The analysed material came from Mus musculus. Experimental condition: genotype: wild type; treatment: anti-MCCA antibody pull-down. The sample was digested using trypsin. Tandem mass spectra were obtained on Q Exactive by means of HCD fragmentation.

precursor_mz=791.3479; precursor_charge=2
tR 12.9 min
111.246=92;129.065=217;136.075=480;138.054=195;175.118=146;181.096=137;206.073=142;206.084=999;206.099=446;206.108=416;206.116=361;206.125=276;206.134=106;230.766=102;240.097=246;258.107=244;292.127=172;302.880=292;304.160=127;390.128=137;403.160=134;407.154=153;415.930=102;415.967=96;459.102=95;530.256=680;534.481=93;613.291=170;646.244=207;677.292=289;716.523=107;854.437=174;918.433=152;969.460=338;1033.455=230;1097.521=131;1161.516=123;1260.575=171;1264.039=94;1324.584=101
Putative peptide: EQYQDLQM(ox)PEER
Probability: 99%
PTMs: oxidation on M8
Chemical formula: C65H100N18O26S
Monoisotopic mass: 1580.6777 Da
Mass error: +2.2 ppm
Bonds covered: 8 of 11
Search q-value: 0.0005
Protein's organism: Mus musculus
Precursor neutral mass: 1580.681 Da
Peak assignments: 136.075: Y immonium, 175.118: y1, 240.097: b2-H2O, 258.107: b2, 304.160: y2, 403.160: b3-H2O, 407.154: internal YQD, 530.256: y4, 613.291: y5-CH4SO, 646.244: b5-H2O, 677.292: y5, 854.437: y7-CH4SO, 918.433: y7, 969.460: y8-CH4SO, 1033.455: y8, 1097.521: y9-CH4SO, 1161.516: y9, 1260.575: y10-CH4SO, 1324.584: y10